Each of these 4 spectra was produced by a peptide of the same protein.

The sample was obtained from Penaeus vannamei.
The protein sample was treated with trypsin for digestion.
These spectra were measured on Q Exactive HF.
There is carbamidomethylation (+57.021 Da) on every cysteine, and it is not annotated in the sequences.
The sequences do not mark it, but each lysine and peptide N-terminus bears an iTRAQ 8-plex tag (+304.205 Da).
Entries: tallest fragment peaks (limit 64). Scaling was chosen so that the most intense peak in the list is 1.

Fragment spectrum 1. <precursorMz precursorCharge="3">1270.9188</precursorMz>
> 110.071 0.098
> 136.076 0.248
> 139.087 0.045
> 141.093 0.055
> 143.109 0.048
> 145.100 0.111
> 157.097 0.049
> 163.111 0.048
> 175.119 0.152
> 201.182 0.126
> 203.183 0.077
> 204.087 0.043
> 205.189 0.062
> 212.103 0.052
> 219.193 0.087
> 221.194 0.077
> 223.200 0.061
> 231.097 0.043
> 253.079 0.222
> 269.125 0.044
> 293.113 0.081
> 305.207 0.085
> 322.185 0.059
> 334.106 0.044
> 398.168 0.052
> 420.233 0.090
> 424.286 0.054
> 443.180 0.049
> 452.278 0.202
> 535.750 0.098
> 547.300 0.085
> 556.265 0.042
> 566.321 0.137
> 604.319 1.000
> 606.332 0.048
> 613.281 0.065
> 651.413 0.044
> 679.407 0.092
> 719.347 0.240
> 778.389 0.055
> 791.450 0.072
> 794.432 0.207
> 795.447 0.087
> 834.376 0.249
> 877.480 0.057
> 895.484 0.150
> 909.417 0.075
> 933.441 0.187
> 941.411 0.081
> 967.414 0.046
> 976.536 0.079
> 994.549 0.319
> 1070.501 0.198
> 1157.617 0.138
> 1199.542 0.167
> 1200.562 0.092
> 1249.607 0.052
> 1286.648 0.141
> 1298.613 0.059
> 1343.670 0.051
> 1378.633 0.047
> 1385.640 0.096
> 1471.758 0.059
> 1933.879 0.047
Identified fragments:
- 175.119: y1
- 322.185: y2
- 547.300: y5
- 604.319: y6
- 719.347: y7
- 834.376: y8
- 933.441: y9
- 1070.501: y10
- 535.750: y10²⁺
- 1199.542: y11
- 1298.613: y12
- 1385.640: y13
- 941.411: y17²⁺
- 452.278: b1
- 566.321: b2
- 679.407: b3
- 794.432: b4
- 895.484: b5
- 994.549: b6
- 1157.617: b7
- 1286.648: b8
- 1343.670: b9
- 1471.758: b10
- 877.480: b5-H2O
- 976.536: b6-H2O
- 424.286: a1
- 651.413: a3
- 212.103: internal GPG
- 231.097: internal TE
- 293.113: internal YE
- 334.106: internal GEM[Oxidation]
- 110.071: H immonium
- 136.076: Y immonium
Proposed peptide: FNLDTVYEGQTEIDGEM[Oxidation]YSVEHVDDGPGAFR, secure, 99%

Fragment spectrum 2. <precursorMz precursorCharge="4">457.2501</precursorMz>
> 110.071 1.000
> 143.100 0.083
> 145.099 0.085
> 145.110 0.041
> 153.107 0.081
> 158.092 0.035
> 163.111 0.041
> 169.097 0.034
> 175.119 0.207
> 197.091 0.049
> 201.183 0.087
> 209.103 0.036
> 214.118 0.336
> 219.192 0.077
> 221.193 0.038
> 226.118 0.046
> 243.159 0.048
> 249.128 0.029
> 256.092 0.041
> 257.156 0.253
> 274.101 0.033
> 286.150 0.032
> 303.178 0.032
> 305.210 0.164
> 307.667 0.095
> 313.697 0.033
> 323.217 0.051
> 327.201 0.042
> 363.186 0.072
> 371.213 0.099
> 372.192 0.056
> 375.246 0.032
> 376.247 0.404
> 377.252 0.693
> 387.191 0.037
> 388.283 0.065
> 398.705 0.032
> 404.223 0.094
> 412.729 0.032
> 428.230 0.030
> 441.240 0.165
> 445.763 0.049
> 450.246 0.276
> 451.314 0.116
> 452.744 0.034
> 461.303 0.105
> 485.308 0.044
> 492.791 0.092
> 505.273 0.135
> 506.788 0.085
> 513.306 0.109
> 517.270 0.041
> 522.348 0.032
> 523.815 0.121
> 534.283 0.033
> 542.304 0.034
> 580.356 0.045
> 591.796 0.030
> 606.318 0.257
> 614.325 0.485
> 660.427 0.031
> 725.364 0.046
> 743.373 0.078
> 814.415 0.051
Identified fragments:
- 175.119: y1
- 303.178: y3
- 404.223: y4
- 505.273: y5
- 606.318: y6
- 743.373: y7
- 372.192: y7²⁺
- 814.415: y8
- 376.247: b1
- 513.306: b2
- 257.156: b2²⁺
- 313.697: b3²⁺
- 371.213: b4²⁺
- 450.246: b6²⁺
- 506.788: b7²⁺
- 542.304: b8²⁺
- 441.240: b10³⁺
- 158.092: y1-NH3
- 286.150: y3-NH3
- 387.191: y4-NH3
- 725.364: y7-H2O
- 363.186: y7-H2O²⁺
- 398.705: y8-H2O²⁺
- 534.283: y11-H2O²⁺
- 591.796: y12-H2O²⁺
- 412.729: b5-H2O²⁺
- 485.308: a2
- 452.744: precursor-H2O⁴⁺
- 209.103: internal AH
- 256.092: internal DTG-H2O
- 274.101: internal DTG
- 110.071: H immonium
- 305.210: whole tag
Proposed peptide: AHLDTGLAHTTTGAR, secure, 99%

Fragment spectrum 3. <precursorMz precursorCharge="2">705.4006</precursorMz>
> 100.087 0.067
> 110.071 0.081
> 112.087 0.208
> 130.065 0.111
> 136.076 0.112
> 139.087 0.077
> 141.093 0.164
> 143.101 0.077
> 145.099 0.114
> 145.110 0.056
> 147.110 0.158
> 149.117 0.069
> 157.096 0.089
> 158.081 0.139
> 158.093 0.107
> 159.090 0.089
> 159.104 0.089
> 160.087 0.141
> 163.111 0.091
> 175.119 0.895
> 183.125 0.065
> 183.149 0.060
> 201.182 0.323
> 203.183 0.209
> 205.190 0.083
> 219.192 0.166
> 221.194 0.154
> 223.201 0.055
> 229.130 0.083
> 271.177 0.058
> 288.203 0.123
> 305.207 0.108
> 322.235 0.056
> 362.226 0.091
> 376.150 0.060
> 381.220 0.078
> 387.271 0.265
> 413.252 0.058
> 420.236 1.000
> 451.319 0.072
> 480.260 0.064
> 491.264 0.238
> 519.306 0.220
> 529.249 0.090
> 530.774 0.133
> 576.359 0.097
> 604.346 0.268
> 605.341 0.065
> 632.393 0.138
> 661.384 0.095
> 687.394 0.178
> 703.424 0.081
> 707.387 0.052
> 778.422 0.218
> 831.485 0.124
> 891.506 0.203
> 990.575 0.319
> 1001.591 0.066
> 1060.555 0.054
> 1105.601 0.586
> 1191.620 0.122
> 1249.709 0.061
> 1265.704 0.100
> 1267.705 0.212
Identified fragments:
- 175.119: y1
- 480.260: y4
- 707.387: y6
- 778.422: y7
- 891.506: y8
- 990.575: y9
- 420.236: b1
- 519.306: b2
- 632.393: b3
- 703.424: b4
- 831.485: b5
- 1001.591: b7
- 158.093: y1-NH3
- 229.130: y2-NH3
- 112.087: R-NH3 immonium
- 136.076: Y immonium
Proposed peptide: DVIAQVAYAR, secure, 99%

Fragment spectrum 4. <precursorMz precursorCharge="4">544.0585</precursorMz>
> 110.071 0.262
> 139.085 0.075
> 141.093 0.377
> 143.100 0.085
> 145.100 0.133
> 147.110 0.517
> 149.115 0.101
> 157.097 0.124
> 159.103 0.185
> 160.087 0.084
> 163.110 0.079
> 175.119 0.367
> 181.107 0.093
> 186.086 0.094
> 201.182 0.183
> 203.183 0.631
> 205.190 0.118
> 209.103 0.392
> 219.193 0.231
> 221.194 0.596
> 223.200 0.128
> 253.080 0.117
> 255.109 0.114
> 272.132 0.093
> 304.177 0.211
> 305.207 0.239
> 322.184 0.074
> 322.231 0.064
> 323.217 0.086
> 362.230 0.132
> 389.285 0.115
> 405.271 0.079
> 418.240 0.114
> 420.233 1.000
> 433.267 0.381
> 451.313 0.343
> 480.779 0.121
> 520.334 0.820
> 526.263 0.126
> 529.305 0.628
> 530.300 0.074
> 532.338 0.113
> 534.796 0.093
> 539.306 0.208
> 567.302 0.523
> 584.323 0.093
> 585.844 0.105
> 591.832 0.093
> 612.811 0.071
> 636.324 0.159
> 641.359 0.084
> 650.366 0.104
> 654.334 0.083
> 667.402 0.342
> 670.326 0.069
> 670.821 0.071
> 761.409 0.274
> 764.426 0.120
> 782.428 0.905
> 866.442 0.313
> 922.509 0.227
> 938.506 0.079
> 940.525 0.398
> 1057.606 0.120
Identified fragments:
- 175.119: y1
- 480.779: y5²⁺
- 1057.606: y6
- 529.305: y6²⁺
- 585.844: y7²⁺
- 650.366: y8²⁺
- 362.230: b1
- 433.267: b2
- 532.338: b3
- 761.409: b6
- 641.359: y8-H2O²⁺
- 405.271: a2
- 110.071: H immonium
Proposed peptide: GAVDGGIEIPHSEKR, secure, 99%

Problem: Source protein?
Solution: Large ribosomal subunit protein uL18 (C7M84_023450, A0A3R7MQM8).

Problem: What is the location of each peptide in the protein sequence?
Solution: DVIAQVAYAR (59-68), FNLDTVYEGQTEIDGEMYSVEHVDDGPGAFR (113-143), AHLDTGLAHTTTGAR (144-158), GAVDGGIEIPHSEKR (165-179).

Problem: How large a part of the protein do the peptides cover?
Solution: 23% coverage, from 71 of 303 residues.